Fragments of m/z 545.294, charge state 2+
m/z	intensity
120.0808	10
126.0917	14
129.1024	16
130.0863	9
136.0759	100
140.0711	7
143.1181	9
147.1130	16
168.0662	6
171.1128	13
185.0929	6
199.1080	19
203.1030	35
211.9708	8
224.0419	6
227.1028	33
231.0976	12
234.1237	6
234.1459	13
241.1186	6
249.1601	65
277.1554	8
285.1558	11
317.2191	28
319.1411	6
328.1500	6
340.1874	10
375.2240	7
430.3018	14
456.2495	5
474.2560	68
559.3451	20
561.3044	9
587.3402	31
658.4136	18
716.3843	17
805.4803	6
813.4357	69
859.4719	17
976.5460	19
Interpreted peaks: {"147.11": "y1+", "234.15": "y2+", "474.26": "y4+", "587.34": "y5+", "716.38": "y6+", "813.44": "y7+", "277.16": "b2+", "129.10": "y1-H2O+", "130.09": "y1-NH3+", "456.25": "y4-H2O+", "249.16": "a2+", "199.11": "int. PE-CO", "203.10": "int. E[Methyl]S-CO", "227.10": "int. PE", "231.10": "int. E[Methyl]S", "241.12": "int. PE[Methyl]", "328.15": "int. PE[Methyl]S", "340.19": "int. PEL", "136.08": "immonium Y"}
Hits:
  LYPELPE[Methyl]SK (90%)
Formula: C51H80N10O16
Share of listed intensity explained: 69%
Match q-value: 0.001
From protein: Coproheme decarboxylase (chdC, P39645)
Protein positions: 137-145

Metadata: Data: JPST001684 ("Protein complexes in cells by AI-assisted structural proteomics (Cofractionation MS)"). The sample was obtained from Bacillus subtilis subsp. subtilis str. 168. The sample: strain: 168. For digestion, trypsin was used. The measurements were made on Q Exactive.